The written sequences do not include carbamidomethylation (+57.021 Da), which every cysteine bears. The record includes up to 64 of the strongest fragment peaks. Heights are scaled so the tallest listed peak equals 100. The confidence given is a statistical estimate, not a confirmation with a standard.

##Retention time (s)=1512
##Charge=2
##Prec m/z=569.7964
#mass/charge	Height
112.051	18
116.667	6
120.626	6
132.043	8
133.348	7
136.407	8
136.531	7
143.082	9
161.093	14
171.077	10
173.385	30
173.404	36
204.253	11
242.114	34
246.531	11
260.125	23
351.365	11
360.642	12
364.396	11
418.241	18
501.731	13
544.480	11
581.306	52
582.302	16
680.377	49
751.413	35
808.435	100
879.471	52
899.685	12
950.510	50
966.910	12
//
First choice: STAAGAVYGVSR - 99%
Modified residues: none; Elemental formula: C48H79N15O17; Theoretical neutral mass: 1137.5778 Da; Bonds covered: 7 of 11; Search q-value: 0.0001
Explained peaks:
418.241: y4
581.306: y5
680.377: y6
751.413: y7
808.435: y8
879.471: y9
950.510: y10
260.125: b3
171.077: b2-H2O
242.114: b3-H2O
161.093: a2
143.082: internal-AA

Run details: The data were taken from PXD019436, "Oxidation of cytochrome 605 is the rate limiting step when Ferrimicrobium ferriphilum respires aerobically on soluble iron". The material is from Ferrimicrobium acidiphilum DSM 19497. The sample: run type: fraction series; strain: DSM 19497; material: cells; fraction: basic reverse phase fraction 02. Proteins were digested with trypsin. Fragmentation by HCD; spectra measured on Orbitrap Fusion.